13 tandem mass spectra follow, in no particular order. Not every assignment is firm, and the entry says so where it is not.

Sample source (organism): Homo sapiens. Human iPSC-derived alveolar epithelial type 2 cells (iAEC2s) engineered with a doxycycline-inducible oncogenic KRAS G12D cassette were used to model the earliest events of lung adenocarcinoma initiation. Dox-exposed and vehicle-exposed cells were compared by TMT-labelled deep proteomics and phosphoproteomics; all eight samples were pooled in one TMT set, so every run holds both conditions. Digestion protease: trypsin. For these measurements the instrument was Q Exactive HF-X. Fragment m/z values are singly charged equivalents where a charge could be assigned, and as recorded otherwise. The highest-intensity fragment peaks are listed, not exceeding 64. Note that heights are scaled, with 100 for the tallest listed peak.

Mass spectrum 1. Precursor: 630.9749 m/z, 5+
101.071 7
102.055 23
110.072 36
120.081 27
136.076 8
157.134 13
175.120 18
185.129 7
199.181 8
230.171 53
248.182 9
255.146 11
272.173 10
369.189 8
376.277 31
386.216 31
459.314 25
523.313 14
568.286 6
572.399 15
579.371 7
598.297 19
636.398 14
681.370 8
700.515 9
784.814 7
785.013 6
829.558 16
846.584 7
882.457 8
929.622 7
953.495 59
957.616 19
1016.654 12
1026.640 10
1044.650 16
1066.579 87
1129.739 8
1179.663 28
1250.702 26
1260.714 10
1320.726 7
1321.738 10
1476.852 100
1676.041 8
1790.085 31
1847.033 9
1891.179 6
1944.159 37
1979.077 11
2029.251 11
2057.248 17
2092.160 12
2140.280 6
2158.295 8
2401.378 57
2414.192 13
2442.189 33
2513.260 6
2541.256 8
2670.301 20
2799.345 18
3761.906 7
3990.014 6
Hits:
1. [+229.1629]-AAFIK[+229.1629]AEK[+229.1629]ENPGLTQDIIM[+15.9949]K[+229.1629] with an M+1 precursor, probability 0.90
Interpreted peaks: [(101.07, "immonium Q"), (102.06, "immonium E"), (120.08, "immonium F"), (230.17, "cleaved tag"), (376.28, "y1"), (459.31, "y2-CH4SO"), (523.31, "y2"), (572.40, "y3-CH4SO"), (636.40, "y3"), (1676.04, "b9"), (1790.09, "b10"), (1944.16, "b12"), (2029.25, "a13"), (2057.25, "b13"), (2140.28, "b14-H2O"), (2158.30, "b14"), (2401.38, "b16")]

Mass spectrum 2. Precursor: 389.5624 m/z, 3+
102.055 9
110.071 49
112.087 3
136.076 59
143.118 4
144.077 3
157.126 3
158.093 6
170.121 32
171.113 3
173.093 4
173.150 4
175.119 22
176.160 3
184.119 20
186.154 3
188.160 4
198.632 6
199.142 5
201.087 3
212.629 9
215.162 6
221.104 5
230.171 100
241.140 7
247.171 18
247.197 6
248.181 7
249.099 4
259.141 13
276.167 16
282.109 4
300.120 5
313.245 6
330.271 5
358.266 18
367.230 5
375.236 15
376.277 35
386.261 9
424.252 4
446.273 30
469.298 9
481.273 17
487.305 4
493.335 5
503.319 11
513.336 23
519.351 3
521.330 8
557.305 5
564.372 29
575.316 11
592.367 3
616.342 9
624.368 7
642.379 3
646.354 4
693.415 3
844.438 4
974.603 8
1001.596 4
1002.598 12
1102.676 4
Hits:
1. [+229.1629]-KYAEAVTR, probability 0.50
2. K[+229.1629]YAEAVTR, probability 0.45
Interpreted peaks (best match): [(102.06, "immonium E"), (112.09, "immonium R-NH3"), (136.08, "immonium Y"), (158.09, "y1-NH3"), (175.12, "y1"), (230.17, "cleaved tag"), (259.14, "y2-NH3"), (276.17, "y2"), (330.27, "a1"), (358.27, "b1"), (375.24, "y3"), (446.27, "y4"), (493.34, "a2"), (503.32, "b2-H2O"), (521.33, "b2"), (557.31, "y5-H2O"), (564.37, "a3"), (575.32, "y5"), (592.37, "b3"), (646.35, "y6")]

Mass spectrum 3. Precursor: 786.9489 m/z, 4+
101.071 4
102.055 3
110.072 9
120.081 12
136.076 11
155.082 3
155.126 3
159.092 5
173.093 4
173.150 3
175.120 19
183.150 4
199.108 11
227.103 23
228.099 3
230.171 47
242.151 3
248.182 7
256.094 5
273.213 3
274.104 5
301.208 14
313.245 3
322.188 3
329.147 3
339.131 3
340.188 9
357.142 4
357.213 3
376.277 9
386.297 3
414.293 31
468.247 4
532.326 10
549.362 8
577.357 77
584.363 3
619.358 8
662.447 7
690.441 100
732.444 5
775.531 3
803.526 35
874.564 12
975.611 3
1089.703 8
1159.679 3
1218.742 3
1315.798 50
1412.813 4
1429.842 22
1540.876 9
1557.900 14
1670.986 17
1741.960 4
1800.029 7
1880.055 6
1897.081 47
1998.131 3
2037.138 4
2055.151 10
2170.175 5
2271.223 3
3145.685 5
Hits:
1. [+229.1629]-ALYLIATN[+0.9840]GTPELQNPEK[+229.1629]LSPIFR, probability 0.90
Interpreted peaks: [(101.07, "immonium Q"), (102.06, "immonium E"), (120.08, "immonium F"), (136.08, "immonium Y"), (155.08, "int AT-H2O"), (173.09, "int AT"), (175.12, "y1"), (199.11, "int TP"), (227.10, "int PE"), (230.17, "cleaved tag"), (242.15, "int LQ"), (256.09, "int TN[+0.9840]G-H2O"), (273.21, "a1"), (274.10, "int TN[+0.9840]G"), (301.21, "b1"), (322.19, "y2"), (340.19, "int PEL"), (386.30, "a2"), (414.29, "b2"), (468.25, "int PELQ"), (532.33, "y4"), (549.36, "a3"), (577.36, "b3"), (584.36, "int PEK[+229.1629]"), (619.36, "y5"), (662.45, "a4"), (690.44, "b4"), (732.44, "y6"), (775.53, "a5"), (803.53, "b5"), (874.56, "b6"), (975.61, "b7"), (1089.70, "y7"), (1218.74, "y8"), (1315.80, "y9"), (1412.81, "y10-NH3"), (1429.84, "y10"), (1540.88, "y11-NH3"), (1557.90, "y11"), (1670.99, "y12"), (1800.03, "y13"), (1880.06, "y14-NH3"), (1897.08, "y14"), (1998.13, "y15"), (2037.14, "y16-H2O"), (2055.15, "y16"), (2170.18, "y17"), (2271.22, "y18")]

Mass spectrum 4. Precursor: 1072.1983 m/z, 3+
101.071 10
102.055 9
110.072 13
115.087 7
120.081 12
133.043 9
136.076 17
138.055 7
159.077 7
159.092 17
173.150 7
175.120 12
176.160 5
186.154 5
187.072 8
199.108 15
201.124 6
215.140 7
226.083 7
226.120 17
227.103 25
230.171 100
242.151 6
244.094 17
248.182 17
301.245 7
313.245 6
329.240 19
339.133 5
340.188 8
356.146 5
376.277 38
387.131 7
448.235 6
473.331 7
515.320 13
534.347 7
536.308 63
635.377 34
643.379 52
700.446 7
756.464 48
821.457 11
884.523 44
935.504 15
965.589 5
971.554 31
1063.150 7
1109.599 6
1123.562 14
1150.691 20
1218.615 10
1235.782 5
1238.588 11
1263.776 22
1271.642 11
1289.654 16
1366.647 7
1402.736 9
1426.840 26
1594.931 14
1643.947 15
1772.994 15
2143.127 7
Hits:
1. [+229.1629]-VWQIQSC[+57.0215]SALTGEGVQDGMNWVC[+57.0215]K[+229.1629] with an M+3 precursor, probability 0.99
Interpreted peaks: [(101.07, "immonium Q"), (102.06, "immonium E"), (133.04, "immonium C(cam)"), (159.08, "int SA"), (159.09, "immonium W"), (187.07, "int GE"), (215.14, "int LT"), (230.17, "cleaved tag"), (242.15, "int QI"), (244.09, "int QD"), (301.25, "a1"), (329.24, "b1"), (376.28, "y1"), (515.32, "b2"), (536.31, "y2"), (635.38, "y3"), (643.38, "b3"), (756.46, "b4"), (821.46, "y4"), (884.52, "b5"), (935.50, "y5"), (971.55, "b6"), (1123.56, "y7"), (1218.62, "b8"), (1238.59, "y8"), (1271.64, "b9-H2O"), (1289.65, "b9"), (1366.65, "y9"), (1402.74, "b10")]

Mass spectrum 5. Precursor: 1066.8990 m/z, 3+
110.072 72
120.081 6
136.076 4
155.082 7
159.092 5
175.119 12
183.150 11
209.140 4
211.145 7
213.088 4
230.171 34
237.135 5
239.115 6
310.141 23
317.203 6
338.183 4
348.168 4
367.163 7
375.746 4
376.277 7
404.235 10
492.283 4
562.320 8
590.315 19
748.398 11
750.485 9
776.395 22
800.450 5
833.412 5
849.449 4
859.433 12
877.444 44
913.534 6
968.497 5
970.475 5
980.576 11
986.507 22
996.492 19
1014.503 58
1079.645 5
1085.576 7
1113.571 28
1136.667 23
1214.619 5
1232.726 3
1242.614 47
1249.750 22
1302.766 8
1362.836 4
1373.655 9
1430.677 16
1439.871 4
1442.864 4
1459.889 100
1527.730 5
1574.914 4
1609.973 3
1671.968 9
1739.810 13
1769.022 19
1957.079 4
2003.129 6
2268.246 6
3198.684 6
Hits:
1. [+229.1629]-SSWWTHVEMGPPDPILGVTEAFK[+229.1629]R, probability 0.99
Interpreted peaks: [(110.07, "immonium H"), (120.08, "immonium F"), (155.08, "int GP"), (159.09, "immonium W"), (175.12, "y1"), (183.15, "int PI-CO"), (209.14, "int HV-CO"), (211.15, "int PI"), (213.09, "int PD"), (230.17, "cleaved tag"), (237.14, "int HV"), (239.12, "int TH"), (310.14, "int PPD"), (317.20, "b1"), (338.18, "int THV"), (367.16, "int GPPD"), (375.75, "y4 2+"), (404.24, "b2"), (562.32, "a3"), (590.32, "b3"), (748.40, "a4"), (750.49, "y4"), (776.40, "b4"), (849.45, "a5"), (859.43, "b5-H2O"), (877.44, "b5"), (980.58, "y6"), (986.51, "a6"), (996.49, "b6-H2O"), (1014.50, "b6"), (1079.65, "y7"), (1085.58, "a7"), (1113.57, "b7"), (1136.67, "y8"), (1214.62, "a8"), (1232.73, "y9-NH3"), (1242.61, "b8"), (1249.75, "y9"), (1362.84, "y10"), (1373.66, "b9"), (1430.68, "b10"), (1442.86, "y11-NH3"), (1459.89, "y11"), (1527.73, "b11"), (1574.91, "y12"), (1671.97, "y13"), (1739.81, "b13"), (1769.02, "y14"), (1957.08, "y16"), (3198.68, "prec")]

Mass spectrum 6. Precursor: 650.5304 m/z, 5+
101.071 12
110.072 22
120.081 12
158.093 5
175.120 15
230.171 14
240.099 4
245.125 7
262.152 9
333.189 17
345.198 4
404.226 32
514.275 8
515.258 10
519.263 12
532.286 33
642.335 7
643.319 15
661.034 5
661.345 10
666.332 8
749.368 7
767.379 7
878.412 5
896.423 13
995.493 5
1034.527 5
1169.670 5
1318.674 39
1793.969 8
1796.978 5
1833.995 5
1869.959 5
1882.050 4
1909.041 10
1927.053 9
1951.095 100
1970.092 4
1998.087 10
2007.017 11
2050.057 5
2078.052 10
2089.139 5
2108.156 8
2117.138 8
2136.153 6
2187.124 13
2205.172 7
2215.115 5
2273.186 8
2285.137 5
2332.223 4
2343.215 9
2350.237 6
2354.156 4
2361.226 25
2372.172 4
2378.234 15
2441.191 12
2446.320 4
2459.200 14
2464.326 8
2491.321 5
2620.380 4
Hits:
1. [+229.1629]-DSSFTEVPRS[+79.9663]PK[+229.1629]HAHSSSLQQAASR, probability 0.90
Interpreted peaks: [(101.07, "immonium Q"), (110.07, "immonium H"), (120.08, "immonium F"), (158.09, "y1-NH3"), (175.12, "y1"), (230.17, "cleaved tag"), (245.13, "y2-NH3"), (262.15, "y2"), (333.19, "y3"), (345.20, "b1"), (404.23, "y4"), (514.28, "y5-H2O"), (515.26, "y5-NH3"), (519.26, "b3"), (532.29, "y5"), (642.34, "y6-H2O"), (643.32, "y6-NH3"), (666.33, "b4"), (749.37, "b5-H2O"), (767.38, "b5"), (878.41, "b6-H2O"), (896.42, "b6"), (995.49, "b7"), (1034.53, "y10"), (1834.00, "y15"), (1869.96, "b12"), (1909.04, "b13-H3PO4"), (2007.02, "b13"), (2050.06, "a14"), (2078.05, "b14"), (2117.14, "b15-H3PO4"), (2187.12, "a15"), (2215.12, "b15"), (2285.14, "b16-NH3"), (2372.17, "b17-NH3"), (2378.23, "b18-H3PO4"), (2459.20, "b18-NH3"), (2491.32, "b19-H3PO4")]

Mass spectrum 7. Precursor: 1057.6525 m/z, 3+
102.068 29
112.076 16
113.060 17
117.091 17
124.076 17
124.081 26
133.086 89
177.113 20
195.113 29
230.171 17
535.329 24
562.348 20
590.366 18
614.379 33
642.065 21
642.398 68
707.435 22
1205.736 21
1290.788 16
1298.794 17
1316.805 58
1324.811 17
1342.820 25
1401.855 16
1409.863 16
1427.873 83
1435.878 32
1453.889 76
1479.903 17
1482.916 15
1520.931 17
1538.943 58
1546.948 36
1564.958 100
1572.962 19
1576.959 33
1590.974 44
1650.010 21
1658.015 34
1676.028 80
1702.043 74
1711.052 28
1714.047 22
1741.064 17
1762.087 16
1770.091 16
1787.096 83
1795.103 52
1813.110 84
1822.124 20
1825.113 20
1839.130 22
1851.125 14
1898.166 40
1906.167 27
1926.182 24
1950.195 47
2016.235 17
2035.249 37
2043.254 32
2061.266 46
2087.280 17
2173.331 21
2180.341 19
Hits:
1. [+229.1629]-LFM[+15.9949]ILWLK[+229.1629]GVVFSVTTVDLK[+229.1629]R with an M+2 precursor, probability 0.25
Interpreted peaks: [(230.17, "cleaved tag"), (1576.96, "b9"), (1650.01, "y13"), (1658.02, "b10-H2O"), (1676.03, "b10")]

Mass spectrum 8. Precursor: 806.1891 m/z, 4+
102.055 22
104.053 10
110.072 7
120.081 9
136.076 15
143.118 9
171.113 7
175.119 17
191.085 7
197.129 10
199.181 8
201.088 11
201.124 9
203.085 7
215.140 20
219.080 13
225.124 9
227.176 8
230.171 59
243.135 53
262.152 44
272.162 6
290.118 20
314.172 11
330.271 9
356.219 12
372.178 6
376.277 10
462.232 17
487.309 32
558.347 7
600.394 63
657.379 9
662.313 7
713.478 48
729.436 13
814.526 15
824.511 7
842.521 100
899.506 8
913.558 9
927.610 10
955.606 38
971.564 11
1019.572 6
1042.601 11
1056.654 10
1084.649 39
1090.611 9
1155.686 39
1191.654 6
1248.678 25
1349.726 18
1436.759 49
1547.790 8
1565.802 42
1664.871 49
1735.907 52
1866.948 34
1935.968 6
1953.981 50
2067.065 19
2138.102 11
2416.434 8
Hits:
1. K[+229.1629]ELLELEALSMAVESTGTAK[+229.1629]AEAESR, probability 0.60
2. [+229.1629]-KELLELEALSMAVESTGTAK[+229.1629]AEAESR, probability 0.35
Interpreted peaks (best match): [(102.06, "immonium E"), (104.05, "immonium M"), (143.12, "int AV-CO"), (171.11, "int AV"), (175.12, "y1"), (191.09, "int SM-CO"), (199.18, "int LL-CO"), (201.09, "int EA"), (201.12, "int LS"), (203.09, "int MA"), (215.14, "int EL-CO"), (219.08, "int SM"), (225.12, "int EL-H2O"), (227.18, "int LL"), (230.17, "cleaved tag"), (243.14, "int EL"), (262.15, "y2"), (272.16, "int ALS"), (290.12, "int SMA"), (314.17, "int LEA"), (330.27, "a1"), (356.22, "int ELL"), (372.18, "int ELE"), (462.23, "y4"), (487.31, "b2"), (558.35, "int K[+229.1629]AE"), (600.39, "b3"), (662.31, "y6"), (713.48, "b4"), (814.53, "a5"), (824.51, "b5-H2O"), (842.52, "b5"), (927.61, "a6"), (955.61, "b6"), (1019.57, "y7"), (1056.65, "a7"), (1084.65, "b7"), (1090.61, "y8"), (1155.69, "b8"), (1191.65, "y9"), (1248.68, "y10"), (1349.73, "y11"), (1436.76, "y12"), (1547.79, "y13-H2O"), (1565.80, "y13"), (1664.87, "y14"), (1735.91, "y15"), (1866.95, "y16"), (1935.97, "y17-H2O"), (1953.98, "y17"), (2067.07, "y18"), (2138.10, "y19")]

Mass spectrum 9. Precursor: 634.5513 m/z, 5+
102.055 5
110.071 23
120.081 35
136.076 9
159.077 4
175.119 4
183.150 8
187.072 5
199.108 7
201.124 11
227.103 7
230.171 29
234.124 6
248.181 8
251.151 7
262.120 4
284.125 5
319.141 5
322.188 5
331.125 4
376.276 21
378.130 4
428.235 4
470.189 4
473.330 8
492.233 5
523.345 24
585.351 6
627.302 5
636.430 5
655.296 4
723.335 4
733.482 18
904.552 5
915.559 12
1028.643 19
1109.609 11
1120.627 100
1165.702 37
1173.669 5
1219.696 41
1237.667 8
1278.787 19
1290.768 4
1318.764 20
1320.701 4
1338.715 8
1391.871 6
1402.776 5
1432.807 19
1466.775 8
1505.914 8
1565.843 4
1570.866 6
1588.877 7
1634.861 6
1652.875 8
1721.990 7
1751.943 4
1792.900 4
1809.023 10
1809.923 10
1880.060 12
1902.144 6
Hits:
1. [+229.1629]-M[+15.9949]DYPK[+229.1629]QTQVSVLPEGGETPLFK[+229.1629] with an M+1 precursor, probability 0.99
Interpreted peaks: [(102.06, "immonium E"), (120.08, "immonium F"), (136.08, "immonium Y"), (230.17, "cleaved tag"), (284.13, "int PEG"), (376.28, "y1"), (428.24, "b2-CH4SO"), (470.19, "int PEGGE"), (492.23, "b2"), (523.35, "y2"), (627.30, "a3"), (636.43, "y3"), (655.30, "b3"), (733.48, "y4"), (1109.61, "b5"), (1173.67, "b6-CH4SO"), (1237.67, "b6"), (1320.70, "b7-H2O"), (1338.72, "b7"), (1402.78, "b8-CH4SO"), (1466.78, "b8"), (1565.84, "b9"), (1588.88, "b10-CH4SO"), (1634.86, "b10-H2O"), (1652.88, "b10"), (1751.94, "b11")]

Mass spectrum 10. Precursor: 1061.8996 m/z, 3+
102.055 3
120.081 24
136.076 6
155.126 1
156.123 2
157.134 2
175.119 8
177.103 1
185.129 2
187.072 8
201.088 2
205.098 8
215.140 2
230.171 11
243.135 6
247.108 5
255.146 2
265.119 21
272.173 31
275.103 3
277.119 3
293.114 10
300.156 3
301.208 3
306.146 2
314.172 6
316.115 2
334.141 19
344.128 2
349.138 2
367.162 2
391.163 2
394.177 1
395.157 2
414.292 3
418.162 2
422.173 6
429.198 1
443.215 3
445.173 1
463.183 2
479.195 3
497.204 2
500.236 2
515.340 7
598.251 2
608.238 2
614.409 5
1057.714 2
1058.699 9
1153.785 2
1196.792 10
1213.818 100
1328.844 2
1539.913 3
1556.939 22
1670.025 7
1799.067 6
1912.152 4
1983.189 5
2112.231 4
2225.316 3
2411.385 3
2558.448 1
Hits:
1. EYFGEFGEIEAIELPMDPK[+229.1629]LNK[+229.1629]R, probability 0.99
Interpreted peaks: [(102.06, "a1"), (120.08, "immonium F"), (136.08, "immonium Y"), (157.13, "int AI-CO"), (175.12, "y1"), (177.10, "int FG-CO"), (185.13, "int AI"), (187.07, "int GE"), (201.09, "int EA"), (205.10, "int FG"), (215.14, "int EI-CO"), (230.17, "cleaved tag"), (243.14, "int EI"), (265.12, "a2"), (275.10, "b2-H2O"), (277.12, "int EF"), (293.11, "b2"), (300.16, "int GEI"), (314.17, "int IEA"), (334.14, "int FGE"), (344.13, "int PMD"), (391.16, "int GEFG"), (422.17, "b3-H2O"), (429.20, "int GEIE"), (443.22, "int EIEA"), (463.18, "int EFGE"), (479.20, "b4-H2O"), (497.20, "b4"), (608.24, "b5-H2O"), (1196.79, "y6-NH3"), (1213.82, "y6"), (1328.84, "y7"), (1539.91, "y9-NH3"), (1556.94, "y9"), (1670.03, "y10"), (1799.07, "y11"), (1912.15, "y12"), (1983.19, "y13"), (2112.23, "y14"), (2225.32, "y15"), (2411.39, "y17"), (2558.45, "y18")]

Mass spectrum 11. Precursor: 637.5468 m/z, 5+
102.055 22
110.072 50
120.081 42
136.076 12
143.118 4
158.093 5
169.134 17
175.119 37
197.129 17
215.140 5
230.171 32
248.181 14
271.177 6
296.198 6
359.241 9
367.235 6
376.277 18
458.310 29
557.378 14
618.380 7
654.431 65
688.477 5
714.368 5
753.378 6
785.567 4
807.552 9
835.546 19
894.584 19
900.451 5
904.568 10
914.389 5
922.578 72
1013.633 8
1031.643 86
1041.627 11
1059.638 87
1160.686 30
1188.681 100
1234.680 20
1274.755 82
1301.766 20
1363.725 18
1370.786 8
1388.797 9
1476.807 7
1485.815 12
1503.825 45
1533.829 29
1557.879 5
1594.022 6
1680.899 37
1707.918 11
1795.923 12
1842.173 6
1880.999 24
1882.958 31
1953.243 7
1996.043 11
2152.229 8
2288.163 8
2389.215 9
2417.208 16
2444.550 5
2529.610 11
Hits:
1. [+229.1629]-K[+229.1629]TFSHELSDFGLESTAGEIPVVAIR with a sodium ion in place of a proton (+21.982 Da) (unlocalised), probability 0.90
Interpreted peaks: [(102.06, "immonium E"), (110.07, "immonium H"), (120.08, "immonium F"), (158.09, "y1-NH3"), (169.13, "int PV-CO"), (175.12, "y1"), (197.13, "int PV"), (230.17, "cleaved tag"), (271.18, "y2-NH3"), (296.20, "int PVV"), (359.24, "y3"), (367.24, "int PVVA"), (458.31, "y4"), (557.38, "y5"), (654.43, "y6"), (688.48, "b2"), (807.55, "a3"), (835.55, "b3"), (894.58, "a4"), (904.57, "b4-H2O"), (922.58, "b4"), (1031.64, "a5"), (1041.63, "b5-H2O"), (1059.64, "b5"), (1160.69, "a6"), (1188.68, "b6"), (1234.68, "y12"), (1301.77, "b7"), (1363.73, "y13"), (1370.79, "b8-H2O"), (1388.80, "b8"), (1476.81, "y14"), (1485.82, "b9-H2O"), (1503.83, "b9"), (1533.83, "y15"), (1680.90, "y16"), (1707.92, "b11"), (1795.92, "y17"), (1882.96, "y18"), (1996.04, "y19"), (2389.22, "a18"), (2417.21, "b18")]

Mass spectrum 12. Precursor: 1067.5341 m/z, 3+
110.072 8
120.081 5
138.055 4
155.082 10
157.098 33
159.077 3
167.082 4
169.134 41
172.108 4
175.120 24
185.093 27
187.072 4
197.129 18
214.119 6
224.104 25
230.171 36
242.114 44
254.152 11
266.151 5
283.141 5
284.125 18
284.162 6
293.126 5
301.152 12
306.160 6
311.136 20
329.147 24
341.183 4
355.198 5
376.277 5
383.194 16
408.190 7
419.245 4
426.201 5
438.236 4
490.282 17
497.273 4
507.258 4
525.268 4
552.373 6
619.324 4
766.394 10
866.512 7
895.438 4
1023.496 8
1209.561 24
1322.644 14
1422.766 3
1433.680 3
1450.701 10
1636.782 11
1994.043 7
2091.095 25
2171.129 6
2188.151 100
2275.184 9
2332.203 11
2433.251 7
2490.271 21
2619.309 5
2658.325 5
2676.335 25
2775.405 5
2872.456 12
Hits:
1. SPGSPVGEGTGSPPK[+229.1629]WQIGEQEFEALMR, probability 0.99
Interpreted peaks: [(120.08, "immonium F"), (155.08, "int PG"), (157.10, "a2"), (159.08, "int GT"), (167.08, "b2-H2O"), (169.13, "int PV-CO"), (175.12, "y1"), (185.09, "b2"), (187.07, "int GE"), (197.13, "int PV"), (214.12, "a3"), (224.10, "b3-H2O"), (230.17, "cleaved tag"), (242.11, "b3"), (254.15, "int PVG"), (266.15, "int SPV-H2O"), (284.16, "int SPV"), (301.15, "a4"), (306.16, "y2"), (311.14, "b4-H2O"), (329.15, "b4"), (341.18, "int GSPV"), (383.19, "int PVGE"), (408.19, "b5-H2O"), (419.25, "y3"), (426.20, "b5"), (438.24, "int PGSPV"), (490.28, "y4"), (497.27, "a6"), (507.26, "b6-H2O"), (525.27, "b6"), (552.37, "int PPK[+229.1629]"), (619.32, "y5"), (766.39, "y6"), (866.51, "int PPK[+229.1629]WQ"), (895.44, "y7"), (1023.50, "y8"), (1209.56, "y10"), (1322.64, "y11"), (1433.68, "y12-NH3"), (1450.70, "y12"), (1636.78, "y13"), (1994.04, "y14"), (2091.10, "y15"), (2171.13, "y16-NH3"), (2188.15, "y16"), (2275.18, "y17"), (2332.20, "y18"), (2433.25, "y19"), (2490.27, "y20"), (2619.31, "y21"), (2658.33, "y22-H2O"), (2676.34, "y22"), (2775.41, "y23"), (2872.46, "y24")]

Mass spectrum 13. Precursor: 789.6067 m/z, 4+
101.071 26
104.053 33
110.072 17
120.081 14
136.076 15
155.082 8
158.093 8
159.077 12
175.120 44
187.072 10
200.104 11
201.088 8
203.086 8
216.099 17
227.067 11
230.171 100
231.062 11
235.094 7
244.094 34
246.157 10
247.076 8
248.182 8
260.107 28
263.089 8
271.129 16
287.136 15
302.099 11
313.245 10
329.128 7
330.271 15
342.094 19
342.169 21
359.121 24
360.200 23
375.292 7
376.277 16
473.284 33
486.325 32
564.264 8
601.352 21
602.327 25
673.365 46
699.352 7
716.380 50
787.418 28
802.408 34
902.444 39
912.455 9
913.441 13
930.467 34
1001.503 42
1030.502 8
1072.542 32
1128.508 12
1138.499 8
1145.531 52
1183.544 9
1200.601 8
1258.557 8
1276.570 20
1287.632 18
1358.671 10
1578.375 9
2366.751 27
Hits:
1. K[+229.1629]QDDADQDMMMAGMASQAAQEAEINAR, probability 0.99
Interpreted peaks: [(101.07, "immonium Q"), (104.05, "immonium M"), (158.09, "y1-NH3"), (159.08, "int AS"), (175.12, "y1"), (187.07, "int DA"), (200.10, "int QA"), (201.09, "int EA"), (203.09, "int MA"), (216.10, "int SQ"), (230.17, "cleaved tag"), (231.06, "int DD"), (235.09, "int MM-CO"), (244.09, "int QD"), (246.16, "y2"), (247.08, "int DM"), (260.11, "int MAG"), (263.09, "int MM"), (287.14, "int ASQ"), (302.10, "int DDA"), (330.27, "a1"), (359.12, "int QDD"), (360.20, "y3"), (473.28, "y4"), (486.33, "b2"), (564.26, "b8-H2O 2+"), (601.35, "b3"), (602.33, "y5"), (673.37, "y6"), (699.35, "b4-NH3"), (716.38, "b4"), (787.42, "b5"), (802.41, "y7"), (902.44, "b6"), (912.46, "y8-H2O"), (913.44, "y8-NH3"), (930.47, "y8"), (1001.50, "y9"), (1030.50, "b7"), (1072.54, "y10"), (1128.51, "b8-NH3"), (1145.53, "b8"), (1200.60, "y11"), (1258.56, "b9-H2O"), (1276.57, "b9"), (1287.63, "y12"), (1358.67, "y13")]